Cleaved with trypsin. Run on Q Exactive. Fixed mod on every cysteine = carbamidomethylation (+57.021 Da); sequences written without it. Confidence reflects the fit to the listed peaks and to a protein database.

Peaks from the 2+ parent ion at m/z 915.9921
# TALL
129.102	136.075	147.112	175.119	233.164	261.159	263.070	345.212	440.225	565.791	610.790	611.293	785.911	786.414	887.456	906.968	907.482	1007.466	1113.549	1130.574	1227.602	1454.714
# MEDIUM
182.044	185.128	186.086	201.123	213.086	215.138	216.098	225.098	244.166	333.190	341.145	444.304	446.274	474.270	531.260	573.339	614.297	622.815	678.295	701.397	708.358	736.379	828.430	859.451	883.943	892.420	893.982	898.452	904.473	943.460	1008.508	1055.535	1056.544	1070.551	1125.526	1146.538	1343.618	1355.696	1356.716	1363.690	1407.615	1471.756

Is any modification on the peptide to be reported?
No, nothing to report.

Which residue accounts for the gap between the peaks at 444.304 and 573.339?
Here the gap is 129.035, a match for glutamate (E) with its residue mass of 129.043.

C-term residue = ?
R (arginine).

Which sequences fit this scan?
- IFVGGLNPETTEERIR (confident)

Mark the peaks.
y1 175.119, y3 444.304, y4 573.339, y7 904.473, y9 1130.574, y9^2 565.791, y10^2 622.815, y13 1471.756, y13^2 736.379, y14^2 785.911, y15^2 859.451, b2 261.159, b5 474.270, b7 701.397, y6-NH3 786.414, y7-NH3 887.456, y9-NH3 1113.549, y10-NH3 1227.602, y10-NH3^2 614.297, y13-NH3 1454.714, a2 233.164, a5 446.274, prec-NH3^2 907.482, internal NPE 341.145

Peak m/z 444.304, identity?
The m/z 444.304 peak is y3, meaning the last 3 residues (RIR), charge 1+.

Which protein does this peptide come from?
Heterogeneous nuclear ribonucleoprotein A/B (hnrnpaba, Q6NYU8), residues 155 to 170.

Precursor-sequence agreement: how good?
+3.3 ppm, based on a calculated m/z of 915.9891.

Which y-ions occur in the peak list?
y1, y3, y4, y7, y9, y10, y13, y14 and y15.